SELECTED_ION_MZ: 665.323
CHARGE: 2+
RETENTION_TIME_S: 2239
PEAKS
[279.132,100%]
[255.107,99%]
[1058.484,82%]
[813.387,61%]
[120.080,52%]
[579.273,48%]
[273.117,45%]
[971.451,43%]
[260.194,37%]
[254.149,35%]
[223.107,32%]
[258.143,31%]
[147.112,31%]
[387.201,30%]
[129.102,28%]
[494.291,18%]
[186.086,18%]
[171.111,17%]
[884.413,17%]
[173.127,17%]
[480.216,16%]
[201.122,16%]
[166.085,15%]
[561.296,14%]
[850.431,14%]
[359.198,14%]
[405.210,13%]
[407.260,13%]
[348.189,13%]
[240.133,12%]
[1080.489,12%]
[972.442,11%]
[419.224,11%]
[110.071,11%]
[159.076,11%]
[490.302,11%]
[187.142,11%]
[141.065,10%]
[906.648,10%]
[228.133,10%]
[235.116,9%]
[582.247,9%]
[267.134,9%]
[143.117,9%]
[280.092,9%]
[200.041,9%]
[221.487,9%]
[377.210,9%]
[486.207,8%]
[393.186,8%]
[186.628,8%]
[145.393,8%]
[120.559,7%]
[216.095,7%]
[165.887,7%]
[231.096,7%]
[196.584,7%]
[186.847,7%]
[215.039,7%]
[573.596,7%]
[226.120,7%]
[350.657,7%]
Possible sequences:
* GTISSAPHPSQTF (confident)
Modifications: none
Calculated mass: 1328.6361 Da
Intensity explained: 32%
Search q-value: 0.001
Measured neutral mass: 1328.631 Da
Specificity: one end was not made by the enzyme
Residues whose order the peaks leave open: G1-T2, P7-H8, P9-Q11
Marked peaks: 166.09 y1, 267.13 y2, 579.27 y5, 813.39 y7, 884.41 y8, 971.45 y9, 1058.48 y10, 159.08 b2, 141.07 b2-H2O, 254.15 b3-H2O, 393.19 int(SAPH), 110.07 Imm-H, 120.08 Imm-F

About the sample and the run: The sample under study is from Bacillus amyloliquefaciens. Recorded for this sample: strain: Ba168 (CGMCC 6462); material: culture supernatant proteins; medium: inorganic nitrogen medium (glucose, ammonium sulfate); time: 72 h; extract: ammonium sulfate precipitate, tryptic digest. Enzyme used for proteolysis: trypsin. Tandem mass spectra were obtained on Q Exactive.